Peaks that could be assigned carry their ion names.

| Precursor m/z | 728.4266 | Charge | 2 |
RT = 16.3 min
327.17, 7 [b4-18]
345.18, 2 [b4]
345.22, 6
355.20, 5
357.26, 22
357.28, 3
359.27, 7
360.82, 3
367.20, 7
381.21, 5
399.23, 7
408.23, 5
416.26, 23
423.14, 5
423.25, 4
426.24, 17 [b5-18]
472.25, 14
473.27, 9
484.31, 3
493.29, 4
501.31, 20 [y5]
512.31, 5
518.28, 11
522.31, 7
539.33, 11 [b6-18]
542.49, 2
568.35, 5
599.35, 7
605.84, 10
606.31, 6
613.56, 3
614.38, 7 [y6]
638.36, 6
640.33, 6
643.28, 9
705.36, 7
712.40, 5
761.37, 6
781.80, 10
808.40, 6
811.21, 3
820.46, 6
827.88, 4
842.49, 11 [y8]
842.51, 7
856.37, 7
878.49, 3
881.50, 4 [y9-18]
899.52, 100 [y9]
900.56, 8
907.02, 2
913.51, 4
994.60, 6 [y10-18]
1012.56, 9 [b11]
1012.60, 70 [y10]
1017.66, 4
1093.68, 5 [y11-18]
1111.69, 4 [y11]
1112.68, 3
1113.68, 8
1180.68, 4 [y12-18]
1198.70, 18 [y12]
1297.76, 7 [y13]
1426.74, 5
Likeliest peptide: ASVSVLGDILGSPIK [99%]
Modifications: none | Molecular formula: C65H114N16O21 | Theoretical neutral mass: 1454.8344 Da | Precursor error: +2.9 ppm | Share of listed intensity explained: 50% | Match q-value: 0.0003 | Observed mass: 1454.839 Da | Residues the ladder does not order: A1-S2, D8-I9, S12-K15

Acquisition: The protease here was trypsin.